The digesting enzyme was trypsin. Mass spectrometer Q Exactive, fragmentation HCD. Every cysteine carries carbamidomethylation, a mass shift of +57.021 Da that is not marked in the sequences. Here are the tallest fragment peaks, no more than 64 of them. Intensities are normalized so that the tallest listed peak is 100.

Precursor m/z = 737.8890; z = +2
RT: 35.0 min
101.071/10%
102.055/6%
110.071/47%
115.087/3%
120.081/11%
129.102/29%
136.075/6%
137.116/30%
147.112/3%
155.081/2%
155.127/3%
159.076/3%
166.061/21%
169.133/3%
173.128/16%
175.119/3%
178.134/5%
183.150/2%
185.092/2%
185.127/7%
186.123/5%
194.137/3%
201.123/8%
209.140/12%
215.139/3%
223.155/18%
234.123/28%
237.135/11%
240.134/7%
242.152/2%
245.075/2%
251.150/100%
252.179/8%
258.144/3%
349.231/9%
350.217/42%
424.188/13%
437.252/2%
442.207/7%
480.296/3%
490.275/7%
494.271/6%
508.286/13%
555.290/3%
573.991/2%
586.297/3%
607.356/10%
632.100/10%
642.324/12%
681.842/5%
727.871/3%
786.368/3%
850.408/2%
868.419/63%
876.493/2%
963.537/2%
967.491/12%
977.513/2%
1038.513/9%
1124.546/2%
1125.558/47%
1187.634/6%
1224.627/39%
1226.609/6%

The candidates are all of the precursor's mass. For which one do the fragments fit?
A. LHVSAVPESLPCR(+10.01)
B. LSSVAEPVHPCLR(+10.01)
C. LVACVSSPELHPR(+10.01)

LHVSAVPESLPCR(+10.01), listed as A. Matching the b and y ions to the spectrum gives 14 for A, 4 for B and 1 for C.

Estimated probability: 99%
Identified fragments:
* 102.055 = immonium E
* 110.071 = immonium H
* 159.076 = internal SA
* 173.128 = internal SL-28
* 185.127 = y1
* 201.123 = internal SL
* 209.140 = internal HV-28
* 223.155 = a2
* 237.135 = internal HV
* 240.134 = internal VSA-18
* 251.150 = b2
* 258.144 = internal VSA
* 350.217 = b3
* 437.252 = b4
* 442.207 = y3
* 490.275 = b5-18
* 508.286 = b5
* 555.290 = y4
* 607.356 = b6
* 642.324 = y5
* 850.408 = y7-18
* 868.419 = y7
* 967.491 = y8
* 1038.513 = y9
* 1125.558 = y10
* 1224.627 = y11